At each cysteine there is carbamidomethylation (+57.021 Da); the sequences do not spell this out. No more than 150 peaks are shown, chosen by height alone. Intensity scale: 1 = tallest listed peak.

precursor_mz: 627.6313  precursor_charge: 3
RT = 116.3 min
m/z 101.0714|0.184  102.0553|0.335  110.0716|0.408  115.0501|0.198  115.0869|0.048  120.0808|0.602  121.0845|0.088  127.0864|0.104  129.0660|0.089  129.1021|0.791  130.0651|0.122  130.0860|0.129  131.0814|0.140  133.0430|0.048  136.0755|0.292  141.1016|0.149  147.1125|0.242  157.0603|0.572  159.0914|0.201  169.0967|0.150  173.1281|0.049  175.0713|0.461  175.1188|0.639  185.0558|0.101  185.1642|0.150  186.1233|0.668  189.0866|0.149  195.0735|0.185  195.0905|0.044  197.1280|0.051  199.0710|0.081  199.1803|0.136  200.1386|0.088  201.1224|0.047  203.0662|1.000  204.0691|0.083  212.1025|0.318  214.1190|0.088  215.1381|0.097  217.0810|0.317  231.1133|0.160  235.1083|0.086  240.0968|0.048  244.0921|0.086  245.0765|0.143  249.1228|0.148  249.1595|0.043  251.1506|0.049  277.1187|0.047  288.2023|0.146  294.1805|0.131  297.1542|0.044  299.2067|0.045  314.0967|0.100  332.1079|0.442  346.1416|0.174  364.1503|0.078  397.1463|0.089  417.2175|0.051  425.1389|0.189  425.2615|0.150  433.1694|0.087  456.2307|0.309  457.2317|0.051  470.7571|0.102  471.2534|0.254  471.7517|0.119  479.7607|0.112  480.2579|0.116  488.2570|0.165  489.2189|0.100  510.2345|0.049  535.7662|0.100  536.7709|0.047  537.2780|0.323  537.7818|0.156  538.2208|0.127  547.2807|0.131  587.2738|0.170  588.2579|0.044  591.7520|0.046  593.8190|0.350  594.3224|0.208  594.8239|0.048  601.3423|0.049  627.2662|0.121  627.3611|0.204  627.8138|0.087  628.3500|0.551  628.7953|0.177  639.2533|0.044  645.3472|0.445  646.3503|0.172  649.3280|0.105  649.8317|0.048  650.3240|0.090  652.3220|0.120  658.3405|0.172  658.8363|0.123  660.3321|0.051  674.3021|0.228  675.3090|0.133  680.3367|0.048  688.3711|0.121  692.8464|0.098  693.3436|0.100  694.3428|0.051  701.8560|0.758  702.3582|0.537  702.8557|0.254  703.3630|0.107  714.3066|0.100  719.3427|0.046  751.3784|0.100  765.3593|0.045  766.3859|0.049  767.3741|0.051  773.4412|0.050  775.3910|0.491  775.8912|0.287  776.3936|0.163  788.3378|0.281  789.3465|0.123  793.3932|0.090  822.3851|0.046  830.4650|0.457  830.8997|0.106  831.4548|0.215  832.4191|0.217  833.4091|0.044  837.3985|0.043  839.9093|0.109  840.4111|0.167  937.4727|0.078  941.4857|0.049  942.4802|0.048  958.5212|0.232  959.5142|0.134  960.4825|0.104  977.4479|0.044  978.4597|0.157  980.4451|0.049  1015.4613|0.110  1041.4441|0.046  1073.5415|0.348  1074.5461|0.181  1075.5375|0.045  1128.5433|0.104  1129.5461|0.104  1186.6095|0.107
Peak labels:
175.1188: y1
288.2023: y2
425.2615: y3
645.3472: y5
773.4412: y6
830.4650: y7
958.5212: y8
479.7607: y8 2+
1073.5415: y9
537.2780: y9 2+
593.8190: y10 2+
658.3405: y11 2+
701.8560: y12 2+
775.3910: y13 2+
839.9093: y14 2+
203.0662: b2
332.1079: b3
941.4857: y8-NH3
471.2534: y8-NH3 2+
692.8464: y12-H2O 2+
693.3436: y12-NH3 2+
766.3859: y13-H2O 2+
830.8997: y14-H2O 2+
185.0558: b2-H2O
314.0967: b3-H2O
788.3378: b14-H2O 2+
175.0713: a2
186.1233: int(GK)
189.0866: int(SE-CO)
199.0710: int(SE-H2O)
217.0810: int(SE)
235.1083: int(FS)
244.0921: int(DQ)
245.0765: int(DE)
249.1228: int(EF-CO)
251.1506: int(HI)
277.1187: int(EF)
346.1416: int(EFS-H2O)
364.1503: int(EFS)
101.0714: Imm-Q
102.0553: Imm-E
110.0716: Imm-H
120.0808: Imm-F
136.0755: Imm-Y
121.0845: Imm-F M+1
204.0691: b2 M+1
471.7517: y8-NH3 2+ M+1
480.2579: y8 2+ M+1
537.7818: y9 2+ M+1
594.3224: y10 2+ M+1
594.8239: y10 2+ M+2
646.3503: y5 M+1
658.8363: y11 2+ M+1
702.3582: y12 2+ M+1
702.8557: y12 2+ M+2
703.3630: y12 2+ M+3
775.8912: y13 2+ M+1
776.3936: y13 2+ M+2
840.4111: y14 2+ M+1
1074.5461: y9 M+1
Putative peptide: SDEFSEIDQGKGYHIR - firm
Modifications: none | Formula: C81H121N23O29 | Calculated monoisotopic mass: 1879.8701 Da | Matched intensity: 57% | Backbone bonds with an ion: 13 of 15 | Protein's organism: Homo sapiens | Observed mass: 1879.872 Da | Order not fixed by the main ion series: S1-D2, G12-Y13

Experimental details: The sample is from Homo sapiens. Sample conditions: material: ejaculated spermatozoa. Protein cleavage by trypsin. Fragmentation type: HCD.